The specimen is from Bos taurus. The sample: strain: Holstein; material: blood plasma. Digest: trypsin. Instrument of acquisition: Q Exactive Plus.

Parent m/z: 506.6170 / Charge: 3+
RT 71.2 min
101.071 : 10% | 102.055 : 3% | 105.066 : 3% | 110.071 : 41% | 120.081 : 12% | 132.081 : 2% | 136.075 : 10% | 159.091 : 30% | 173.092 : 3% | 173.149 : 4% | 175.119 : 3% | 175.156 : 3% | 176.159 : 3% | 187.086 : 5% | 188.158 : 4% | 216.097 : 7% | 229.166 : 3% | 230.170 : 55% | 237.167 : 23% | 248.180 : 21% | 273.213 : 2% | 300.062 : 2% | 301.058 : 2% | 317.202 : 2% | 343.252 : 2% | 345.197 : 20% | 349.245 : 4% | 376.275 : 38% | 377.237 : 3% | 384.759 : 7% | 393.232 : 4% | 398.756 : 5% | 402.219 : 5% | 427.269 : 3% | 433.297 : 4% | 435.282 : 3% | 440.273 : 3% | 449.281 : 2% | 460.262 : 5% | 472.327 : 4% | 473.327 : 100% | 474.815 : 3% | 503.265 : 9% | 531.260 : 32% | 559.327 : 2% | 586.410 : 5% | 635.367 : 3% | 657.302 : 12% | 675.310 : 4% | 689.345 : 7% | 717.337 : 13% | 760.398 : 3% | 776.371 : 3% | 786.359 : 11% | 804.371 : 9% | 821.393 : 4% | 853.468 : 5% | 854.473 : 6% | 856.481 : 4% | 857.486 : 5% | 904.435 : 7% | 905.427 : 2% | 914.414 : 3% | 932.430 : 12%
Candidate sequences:
* [+229.1629]-N[+0.9840]GEWSQLPK[+229.1629]	99%
Precursor mass error: +0.0 ppm; Share of listed intensity explained: 64%; Neutral mass: 1516.829 Da; Stretches of unproven order: none
Identified fragments:
y2+ 473.327
tag ion 230.170
y1+ 376.275
b3+ 531.260
imm. W 159.091
y2++ 237.167
b1+ 345.197
b4+ 717.337
b6+ 932.430
b5-H2O+ 786.359
imm. Q 101.071
a3+ 503.265
b5+ 804.371
a4+ 689.345
a6+ 904.435
int(SQ) 216.097
b2+ 402.219
y3+ 586.410
b6-H2O+ 914.414
a5+ 776.371
imm. E 102.055
a1+ 317.202